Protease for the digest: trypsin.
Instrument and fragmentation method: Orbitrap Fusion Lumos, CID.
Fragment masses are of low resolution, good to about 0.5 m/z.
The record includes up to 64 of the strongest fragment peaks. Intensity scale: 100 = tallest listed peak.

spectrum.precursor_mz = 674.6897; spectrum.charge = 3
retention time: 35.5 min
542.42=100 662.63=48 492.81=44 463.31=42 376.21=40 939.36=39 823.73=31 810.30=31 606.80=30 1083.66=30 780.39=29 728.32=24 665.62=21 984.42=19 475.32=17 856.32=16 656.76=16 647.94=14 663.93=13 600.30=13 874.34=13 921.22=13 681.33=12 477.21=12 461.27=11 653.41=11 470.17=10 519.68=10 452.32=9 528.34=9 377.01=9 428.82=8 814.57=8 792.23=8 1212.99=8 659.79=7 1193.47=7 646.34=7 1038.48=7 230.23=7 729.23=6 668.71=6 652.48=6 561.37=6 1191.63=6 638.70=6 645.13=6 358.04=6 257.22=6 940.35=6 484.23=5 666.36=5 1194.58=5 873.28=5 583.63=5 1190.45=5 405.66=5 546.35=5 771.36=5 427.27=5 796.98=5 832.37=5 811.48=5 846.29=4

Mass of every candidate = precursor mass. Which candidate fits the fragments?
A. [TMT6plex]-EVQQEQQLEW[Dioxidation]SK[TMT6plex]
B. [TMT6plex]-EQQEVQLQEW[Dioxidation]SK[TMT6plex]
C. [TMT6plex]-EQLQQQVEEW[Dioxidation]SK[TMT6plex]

[TMT6plex]-EQLQQQVEEW[Dioxidation]SK[TMT6plex], option C.

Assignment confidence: strong
Fragment ions: y1 376.21, y2 463.31, y3 681.33, y4 810.30, y4(2+) 405.66, y5 939.36, y6 1038.48, y6(2+) 519.68, y7(2+) 583.63, y8(2+) 647.94, y11(2+) 832.37, b3 600.30, b4 728.32, b5 856.32, b5(2+) 428.82, b6 984.42, b6(2+) 492.81, b7 1083.66, b7(2+) 542.42, b8(2+) 606.80, b10(2+) 780.39, b11(2+) 823.73, b10-H2O(2+) 771.36, b2-NH3 or y5(2+) 470.17, b4 iso1 729.23, y4 iso1 811.48, y5 iso1 940.35